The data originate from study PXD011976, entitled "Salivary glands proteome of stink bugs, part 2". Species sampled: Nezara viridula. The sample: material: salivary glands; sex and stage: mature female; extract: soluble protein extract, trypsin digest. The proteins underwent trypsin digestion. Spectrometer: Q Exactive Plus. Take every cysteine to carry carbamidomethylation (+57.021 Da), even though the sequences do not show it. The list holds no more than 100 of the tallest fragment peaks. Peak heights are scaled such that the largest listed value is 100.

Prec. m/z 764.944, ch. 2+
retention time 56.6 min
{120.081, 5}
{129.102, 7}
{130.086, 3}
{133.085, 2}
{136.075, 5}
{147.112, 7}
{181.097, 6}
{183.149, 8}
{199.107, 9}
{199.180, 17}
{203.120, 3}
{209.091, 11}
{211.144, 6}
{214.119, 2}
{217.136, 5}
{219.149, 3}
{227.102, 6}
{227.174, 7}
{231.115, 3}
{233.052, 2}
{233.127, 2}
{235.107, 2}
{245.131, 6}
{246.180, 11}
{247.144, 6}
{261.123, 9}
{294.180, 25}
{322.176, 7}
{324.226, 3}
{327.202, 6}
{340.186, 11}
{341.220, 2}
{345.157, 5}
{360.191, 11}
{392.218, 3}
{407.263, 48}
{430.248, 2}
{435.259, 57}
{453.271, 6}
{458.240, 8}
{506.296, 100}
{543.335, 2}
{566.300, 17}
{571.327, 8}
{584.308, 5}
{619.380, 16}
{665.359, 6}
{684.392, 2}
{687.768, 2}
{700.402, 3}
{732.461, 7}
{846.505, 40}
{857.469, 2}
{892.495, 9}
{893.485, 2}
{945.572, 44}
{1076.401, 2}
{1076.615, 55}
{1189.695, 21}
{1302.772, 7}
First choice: EPIIMVNILPYVK
Probability correct: 99%
PTMs: none
Formula: C73H121N15O18S
Calculated monoisotopic mass: 1527.8735 Da
Matched intensity: 82%
Cleavages seen: 10 of 12
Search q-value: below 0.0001
Taxon: Nezara viridula
Observed mass: 1527.873 Da
Annotated peaks: 147.112 = y1, 246.180 = y2, 506.296 = y4, 619.380 = y5, 732.461 = y6, 846.505 = y7, 945.572 = y8, 1076.615 = y9, 1189.695 = y10, 1302.772 = y11, 227.102 = b2, 340.186 = b3, 453.271 = b4, 584.308 = b5, 129.102 = y1-H2O, 130.086 = y1-NH3, 392.218 = y3-NH3, 209.091 = b2-H2O, 322.176 = b3-H2O, 435.259 = b4-H2O, 566.300 = b5-H2O, 892.495 = b8-H2O, 893.485 = b8-NH3, 199.107 = a2, 183.149 = internal-PI-CO, 199.180 = internal-II-CO, 203.120 = internal-MV-CO, 211.144 = internal-PI, 214.119 = internal-VN, 217.136 = internal-IM-CO, 227.174 = internal-II, 231.115 = internal-MV, 233.127 = internal-PY-CO, 245.131 = internal-IM, 261.123 = internal-PY, 324.226 = internal-PII, 327.202 = internal-VNI, 341.220 = internal-NIL, 345.157 = internal-MVN, 360.191 = internal-PYV, 458.240 = internal-IMVN, 136.075 = imm(Y)